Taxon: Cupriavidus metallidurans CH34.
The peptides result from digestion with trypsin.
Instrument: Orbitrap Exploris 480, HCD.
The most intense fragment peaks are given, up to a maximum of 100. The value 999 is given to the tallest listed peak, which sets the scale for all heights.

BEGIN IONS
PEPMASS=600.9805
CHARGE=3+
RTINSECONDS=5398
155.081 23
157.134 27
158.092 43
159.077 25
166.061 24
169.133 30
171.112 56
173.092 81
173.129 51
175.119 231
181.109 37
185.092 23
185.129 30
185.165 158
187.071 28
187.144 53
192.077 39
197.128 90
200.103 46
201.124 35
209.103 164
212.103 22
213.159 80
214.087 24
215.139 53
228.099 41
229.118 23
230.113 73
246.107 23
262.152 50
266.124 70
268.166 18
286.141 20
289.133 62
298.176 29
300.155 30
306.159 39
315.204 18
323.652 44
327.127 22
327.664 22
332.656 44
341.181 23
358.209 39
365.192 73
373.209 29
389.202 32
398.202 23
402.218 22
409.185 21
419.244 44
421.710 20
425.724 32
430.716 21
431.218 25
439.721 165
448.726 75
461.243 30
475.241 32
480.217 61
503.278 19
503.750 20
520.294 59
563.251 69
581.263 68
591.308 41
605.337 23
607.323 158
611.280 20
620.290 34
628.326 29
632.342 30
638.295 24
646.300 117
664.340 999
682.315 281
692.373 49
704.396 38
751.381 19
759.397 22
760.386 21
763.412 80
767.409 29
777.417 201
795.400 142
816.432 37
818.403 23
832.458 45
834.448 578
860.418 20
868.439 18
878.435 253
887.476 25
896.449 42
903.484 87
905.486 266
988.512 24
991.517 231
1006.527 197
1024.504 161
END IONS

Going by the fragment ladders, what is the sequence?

Charge 3+ and m/z 600.9805 put the neutral mass of the precursor at 1799.920 Da.

Stepping through the y ions from the C-terminus, beginning from water plus a proton (19.018):
y1 175.119: +156.101 = R
y2 306.159: +131.040 = M
y3 419.244: +113.085 = L/I
y4 520.294: +101.050 = T
y5 607.323: +87.029 = S
y6 664.340: +57.017 = G
y8 834.448: +170.108 = a gap consistent with A + V, or G + L/I
y9 905.486: +71.038 = A
y10 1006.527: +101.041 = T
Beyond the last y ion, up to the whole peptide (MH+): 794.40 = residues not identified by this step

From a start of one proton (1.007), the b ions read from the N-terminal end:
b2 209.103: +208.096 = a gap consistent with A + H
b3 266.124: +57.021 = G
b4 365.192: +99.068 = V
b5 480.217: +115.025 = D
b6 581.263: +101.046 = T
b7 682.315: +101.052 = T
b8 795.400: +113.085 = L/I
b9 896.449: +101.049 = T
b(n) 1024.504: +128.055 = a gap consistent with Q, or A + G

From b 1024.504, y 834.448 and the neutral mass: 57.02 = G
From b 1024.504, y 664.340 and the neutral mass: 113.09 = L/I

From these steps alone: [gap 208.096]GVDTTLTAGLGSTLMR. Any L could be I.

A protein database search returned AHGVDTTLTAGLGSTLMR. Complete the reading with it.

208.096: AH, 208.096 by calculation
Total: 1799.920 Da calculated, 1799.920 Da from the precursor.

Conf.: secure
Fragment annotation: y_1 175.119, y_2 306.159, y_3 419.244, y_4 520.294, y_5 607.323, y_6 664.340, y_8 834.448, y_9 905.486, y_10 1006.527, b_2 209.103, b_3 266.124, b_4 365.192, b_5 480.217, b_6 581.263, b_7 682.315, b_8 795.400, b_8++ 398.202, b_9 896.449, b_9++ 448.726, b_11 1024.504, y_1-NH3 158.092, y_2-NH3 289.133, y_3-NH3 402.218, y_8-H2O 816.432, y_9-H2O 887.476, y_15-H2O++ 759.397, b_6-H2O 563.251, b_7-H2O++ 332.656, b_8-H2O++ 389.202, b_9-H2O 878.435, b_9-H2O++ 439.721, b_10-H2O++ 475.241, b_11-H2O++ 503.750, a_2 181.109, a_8 767.409, int TA-H2O 155.081, int GL 171.112, int TA 173.092, int TL-CO 187.144, int TL-H2O 197.128, int TAG-H2O 212.103, int TL 215.139, int GST-H2O 228.099, int TAG 230.113, int GST 246.107, int HGVD 409.185